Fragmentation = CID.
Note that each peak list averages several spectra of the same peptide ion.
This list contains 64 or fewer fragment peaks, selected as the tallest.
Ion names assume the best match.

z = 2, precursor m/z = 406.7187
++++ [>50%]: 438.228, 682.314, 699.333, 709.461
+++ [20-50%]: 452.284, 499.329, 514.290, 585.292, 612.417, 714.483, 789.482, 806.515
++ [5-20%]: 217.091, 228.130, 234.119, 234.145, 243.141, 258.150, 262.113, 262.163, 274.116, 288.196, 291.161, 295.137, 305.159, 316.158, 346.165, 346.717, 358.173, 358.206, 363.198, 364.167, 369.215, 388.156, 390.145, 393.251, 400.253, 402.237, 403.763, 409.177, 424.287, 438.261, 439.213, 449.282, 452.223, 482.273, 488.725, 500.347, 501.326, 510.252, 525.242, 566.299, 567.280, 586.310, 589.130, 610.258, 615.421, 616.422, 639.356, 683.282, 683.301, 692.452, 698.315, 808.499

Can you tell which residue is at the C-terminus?
Lysine, symbol K.

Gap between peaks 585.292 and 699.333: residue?
The gap comes to 114.041. The residue that fits is asparagine (N), residue mass 114.043.

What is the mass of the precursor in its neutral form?
M = (m/z − 1.00728) × 2 = 811.423 Da.

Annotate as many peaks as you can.
291.161 is y3; 438.228 is y4; 585.292 is y5; 699.333 is y6; 228.130 is b2; 567.280 is y5-H2O; 682.314 is y6-NH3; 358.173 is b3-NH3; 409.177 is int NFF

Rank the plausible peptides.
{"LNFFGSK": "99%"}